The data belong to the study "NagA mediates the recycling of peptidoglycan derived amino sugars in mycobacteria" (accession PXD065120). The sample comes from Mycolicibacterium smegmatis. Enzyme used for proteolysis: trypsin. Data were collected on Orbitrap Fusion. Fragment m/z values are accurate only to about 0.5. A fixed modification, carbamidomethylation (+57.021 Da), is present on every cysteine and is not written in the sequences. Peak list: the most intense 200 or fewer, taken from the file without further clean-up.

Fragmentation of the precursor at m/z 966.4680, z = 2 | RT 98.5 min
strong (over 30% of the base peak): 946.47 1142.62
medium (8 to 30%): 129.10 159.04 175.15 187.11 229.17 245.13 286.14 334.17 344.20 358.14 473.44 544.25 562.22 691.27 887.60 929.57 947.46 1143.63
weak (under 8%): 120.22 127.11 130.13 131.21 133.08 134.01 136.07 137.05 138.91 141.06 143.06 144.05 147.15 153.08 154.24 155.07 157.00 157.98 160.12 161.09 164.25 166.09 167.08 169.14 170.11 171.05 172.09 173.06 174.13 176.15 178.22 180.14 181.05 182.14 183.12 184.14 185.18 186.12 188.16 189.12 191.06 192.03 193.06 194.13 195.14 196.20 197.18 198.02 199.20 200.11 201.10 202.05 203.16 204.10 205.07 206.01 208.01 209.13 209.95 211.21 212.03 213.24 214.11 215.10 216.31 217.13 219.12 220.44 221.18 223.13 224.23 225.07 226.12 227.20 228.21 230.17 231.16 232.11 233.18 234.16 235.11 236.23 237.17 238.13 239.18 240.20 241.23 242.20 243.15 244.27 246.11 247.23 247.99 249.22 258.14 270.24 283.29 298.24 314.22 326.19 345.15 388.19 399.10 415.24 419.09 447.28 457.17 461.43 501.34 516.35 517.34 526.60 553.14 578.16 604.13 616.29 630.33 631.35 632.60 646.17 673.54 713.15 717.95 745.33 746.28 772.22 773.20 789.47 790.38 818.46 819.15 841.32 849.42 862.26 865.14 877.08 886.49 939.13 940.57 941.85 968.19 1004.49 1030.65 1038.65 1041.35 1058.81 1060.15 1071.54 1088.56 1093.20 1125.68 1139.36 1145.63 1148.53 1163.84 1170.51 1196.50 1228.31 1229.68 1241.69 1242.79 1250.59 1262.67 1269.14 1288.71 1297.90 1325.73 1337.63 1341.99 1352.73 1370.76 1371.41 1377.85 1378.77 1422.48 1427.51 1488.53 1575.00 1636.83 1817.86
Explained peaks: 175.15 y1+ | 849.42 y7+ | 946.47 y8+ | 1142.62 y10+ | 1241.69 y11+ | 1370.76 y12+ | 219.12 b2+ | 334.17 b3+ | 447.28 b4+ | 562.22 b5+ | 691.27 b6+ | 790.38 b7+ | 887.60 b8+ | 1352.73 y12-H2O+ | 201.10 b2-H2O+ | 544.25 b5-H2O+ | 191.06 a2+ | 136.07 imm Y | 159.04 imm W | 947.46 y8+ isotope | 1143.63 y10+ isotope | 1242.79 y11+ isotope
Interpretation: FADLDEVPVPPNWGGYR
How sure: very high
Cleavages seen: 10 of 16
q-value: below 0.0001
Protein match: Pyridoxine/pyridoxamine 5'-phosphate oxidase (pdxH, A0R420)
Position in protein: 182-198
Organism: Mycolicibacterium smegmatis
Observed mass: 1930.921 Da
Residues the ladder does not order: F1-A2, P11-Y16